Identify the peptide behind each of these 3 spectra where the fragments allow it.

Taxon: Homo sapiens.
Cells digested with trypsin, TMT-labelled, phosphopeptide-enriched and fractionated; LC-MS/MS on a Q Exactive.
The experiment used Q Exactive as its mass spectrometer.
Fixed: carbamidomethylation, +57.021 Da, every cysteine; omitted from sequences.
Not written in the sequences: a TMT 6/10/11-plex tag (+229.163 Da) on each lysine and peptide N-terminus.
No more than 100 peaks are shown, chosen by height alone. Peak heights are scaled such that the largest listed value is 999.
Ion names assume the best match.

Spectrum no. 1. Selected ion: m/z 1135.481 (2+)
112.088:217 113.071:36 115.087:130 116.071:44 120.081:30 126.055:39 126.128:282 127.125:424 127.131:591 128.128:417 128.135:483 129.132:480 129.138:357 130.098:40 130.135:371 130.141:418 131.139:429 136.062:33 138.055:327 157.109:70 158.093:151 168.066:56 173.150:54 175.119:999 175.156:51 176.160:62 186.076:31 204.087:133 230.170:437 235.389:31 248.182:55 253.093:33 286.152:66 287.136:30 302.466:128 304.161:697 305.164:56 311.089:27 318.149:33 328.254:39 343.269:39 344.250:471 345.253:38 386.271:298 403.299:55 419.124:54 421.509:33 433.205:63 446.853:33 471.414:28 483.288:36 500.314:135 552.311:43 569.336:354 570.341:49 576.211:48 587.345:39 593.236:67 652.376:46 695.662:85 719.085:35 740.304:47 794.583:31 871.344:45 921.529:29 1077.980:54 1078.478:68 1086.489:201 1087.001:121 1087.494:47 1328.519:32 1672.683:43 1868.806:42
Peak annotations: 175.119 = y1 | 304.161 = y2 | 127.131 = reporter | 128.135 = reporter | 129.132 = reporter | 230.170 = intact tag | 131.139 = reporter | 127.125 = reporter | 130.141 = reporter | 128.128 = reporter | 130.135 = reporter | 129.138 = reporter | 569.336 = b3-H2O | 386.271 = b1 | 126.128 = reporter | 112.088 = imm. R-NH3 | 1086.489 = parent-H3PO4^2+ | 158.093 = y1-NH3 | 500.314 = b2 | 1087.001 = parent-H3PO4^2+ M+1 | 157.109 = y1-H2O | 593.236 = y4 | 286.152 = y2-H2O | 433.205 = y3 | 305.164 = y2 M+1 | 419.124 = internal-CEE | 570.341 = b3-H2O M+1 | 576.211 = y4-NH3 | 740.304 = y5 | 1087.494 = parent-H3PO4^2+ M+2 | 871.344 = y6 | 1672.683 = y14-H3PO4 | 1868.806 = b14-H3PO4 | 587.345 = b3 | 483.288 = b2-NH3 | 287.136 = y2-NH3 | 120.081 = imm. F
Possible identities:
1. RNSTSS[Phospho]TNQNMFCEER - very low
2. RNSTS[Phospho]STNQNMFCEER - very low
3. RNST[Phospho]SSTNQNMFCEER - very low
4. RNS[Phospho]TSSTNQNMFCEER - very low

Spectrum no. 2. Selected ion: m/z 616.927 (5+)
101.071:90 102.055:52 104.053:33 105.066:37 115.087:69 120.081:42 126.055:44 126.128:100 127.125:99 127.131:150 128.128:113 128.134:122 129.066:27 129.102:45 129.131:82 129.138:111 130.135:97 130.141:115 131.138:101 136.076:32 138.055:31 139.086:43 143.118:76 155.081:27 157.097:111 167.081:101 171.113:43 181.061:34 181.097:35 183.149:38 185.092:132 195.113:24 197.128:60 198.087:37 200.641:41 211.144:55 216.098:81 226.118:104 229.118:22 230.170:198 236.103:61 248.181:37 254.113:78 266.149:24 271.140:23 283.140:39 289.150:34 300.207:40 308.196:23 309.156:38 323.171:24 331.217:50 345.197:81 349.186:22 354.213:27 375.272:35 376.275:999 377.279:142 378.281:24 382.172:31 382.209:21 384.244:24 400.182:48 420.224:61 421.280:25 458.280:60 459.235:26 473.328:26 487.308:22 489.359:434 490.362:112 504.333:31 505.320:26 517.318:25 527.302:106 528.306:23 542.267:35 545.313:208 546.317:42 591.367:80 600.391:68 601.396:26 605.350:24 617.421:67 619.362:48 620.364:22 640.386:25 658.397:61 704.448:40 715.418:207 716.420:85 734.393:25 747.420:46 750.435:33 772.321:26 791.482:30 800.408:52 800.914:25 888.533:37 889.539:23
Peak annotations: none made
Possible identities: unassigned

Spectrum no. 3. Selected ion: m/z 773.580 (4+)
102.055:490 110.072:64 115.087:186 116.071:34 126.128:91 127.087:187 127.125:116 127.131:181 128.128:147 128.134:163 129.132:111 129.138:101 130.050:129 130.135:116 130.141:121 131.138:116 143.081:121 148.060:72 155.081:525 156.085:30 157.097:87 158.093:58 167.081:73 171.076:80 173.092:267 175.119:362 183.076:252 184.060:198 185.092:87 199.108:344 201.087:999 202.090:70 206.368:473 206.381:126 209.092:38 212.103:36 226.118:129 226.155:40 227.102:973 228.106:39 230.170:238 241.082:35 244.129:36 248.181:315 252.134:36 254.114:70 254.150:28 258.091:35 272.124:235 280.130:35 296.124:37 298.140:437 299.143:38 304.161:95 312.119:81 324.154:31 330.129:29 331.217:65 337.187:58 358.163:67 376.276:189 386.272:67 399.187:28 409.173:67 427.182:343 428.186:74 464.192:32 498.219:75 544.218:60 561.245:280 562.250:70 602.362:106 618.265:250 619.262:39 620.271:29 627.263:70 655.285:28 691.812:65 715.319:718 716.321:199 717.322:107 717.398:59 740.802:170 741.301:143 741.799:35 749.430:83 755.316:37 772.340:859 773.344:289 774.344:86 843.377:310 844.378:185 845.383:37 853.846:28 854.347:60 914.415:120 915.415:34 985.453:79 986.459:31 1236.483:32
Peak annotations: 715.319 = y6 | 102.055 = imm. E | 298.140 = internal-PEA | 175.119 = y1 | 427.182 = internal-EPEA | 843.377 = y8 | 561.245 = y4 | 618.265 = y5 | 230.170 = intact tag | 272.124 = y4-H2O^2+ | 716.321 = y6 M+1 | 844.378 = y8 M+1 | 127.131 = reporter | 740.802 = b9^2+ | 128.134 = reporter | 128.128 = reporter | 741.301 = b9^2+ M+1 | 226.118 = internal-AGP | 130.141 = reporter | 914.415 = y9 | 130.135 = reporter | 131.138 = reporter | 127.125 = reporter | 129.132 = reporter | 717.322 = y6 M+2 | 602.362 = b3-H3PO4 | 129.138 = reporter | 304.161 = y2 | 126.128 = reporter | 749.430 = b4-H3PO4 | 312.119 = internal-EAE-H2O | 985.453 = y10 | 498.219 = internal-PEAEA | 428.186 = internal-EPEA M+1 | 562.250 = y4 M+1 | 627.263 = internal-PEAEAE | 358.163 = y6^2+ | 386.272 = b1 | 691.812 = b9-H3PO4^2+ | 544.218 = y4-NH3 | 158.093 = y1-NH3 | 619.262 = y5 M+1 | 299.143 = internal-PEA M+1 | 845.383 = y8 M+2 | 755.316 = y7-NH3 | 252.134 = internal-PGP | 212.103 = internal-GPG | 280.130 = internal-PEA-H2O | 741.799 = b9^2+ M+2 | 915.415 = y9 M+1 | 464.192 = y3 | 1236.483 = b7-H2O | 986.459 = y10 M+1 | 324.154 = internal-PEP | 330.129 = internal-EAE | 620.271 = y5 M+2 | 853.846 = b11^2+
Possible identities:
1. RFS[Phospho]FCCSPEPEAEAEAAAGPGPCER - medium
2. RFSFCCS[Phospho]PEPEAEAEAAAGPGPCER - very low